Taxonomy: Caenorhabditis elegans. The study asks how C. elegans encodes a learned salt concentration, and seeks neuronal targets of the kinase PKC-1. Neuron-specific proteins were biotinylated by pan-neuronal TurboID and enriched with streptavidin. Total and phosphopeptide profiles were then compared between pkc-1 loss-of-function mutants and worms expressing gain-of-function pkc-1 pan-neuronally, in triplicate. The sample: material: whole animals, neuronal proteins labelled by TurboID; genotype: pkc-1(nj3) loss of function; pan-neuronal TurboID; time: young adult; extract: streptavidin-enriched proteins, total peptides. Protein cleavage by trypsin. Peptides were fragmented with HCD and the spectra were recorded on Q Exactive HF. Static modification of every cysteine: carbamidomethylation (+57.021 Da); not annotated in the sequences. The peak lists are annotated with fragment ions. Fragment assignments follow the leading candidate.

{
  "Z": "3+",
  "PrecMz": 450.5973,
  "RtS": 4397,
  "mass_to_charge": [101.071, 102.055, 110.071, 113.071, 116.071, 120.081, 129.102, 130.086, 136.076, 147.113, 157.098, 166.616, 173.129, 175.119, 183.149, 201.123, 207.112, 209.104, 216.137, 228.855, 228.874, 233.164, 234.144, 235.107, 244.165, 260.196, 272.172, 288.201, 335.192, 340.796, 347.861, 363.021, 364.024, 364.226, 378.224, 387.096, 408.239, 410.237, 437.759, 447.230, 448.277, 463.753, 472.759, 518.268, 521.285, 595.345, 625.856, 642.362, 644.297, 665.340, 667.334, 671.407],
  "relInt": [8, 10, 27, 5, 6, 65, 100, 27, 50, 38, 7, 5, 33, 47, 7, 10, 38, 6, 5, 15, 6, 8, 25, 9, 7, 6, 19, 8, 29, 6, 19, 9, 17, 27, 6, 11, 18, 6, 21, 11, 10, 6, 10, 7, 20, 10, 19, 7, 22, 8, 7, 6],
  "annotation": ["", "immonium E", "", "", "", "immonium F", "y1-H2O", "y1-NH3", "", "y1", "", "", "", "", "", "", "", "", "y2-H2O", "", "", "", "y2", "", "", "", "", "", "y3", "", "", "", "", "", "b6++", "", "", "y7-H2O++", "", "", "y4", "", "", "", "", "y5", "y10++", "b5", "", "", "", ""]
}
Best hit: VKREELFITSK
Confidence: secure, 99%
PTMs: none
Calculated mass: 1348.7715 Da
Mass error: -1.0 ppm
Explained intensity: 39%
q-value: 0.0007
Protein match: NADP-dependent oxidoreductase domain-containing protein (CELE_Y39G8B.1, Q9NAI5)
Organism: Caenorhabditis elegans
Observed mass: 1348.770 Da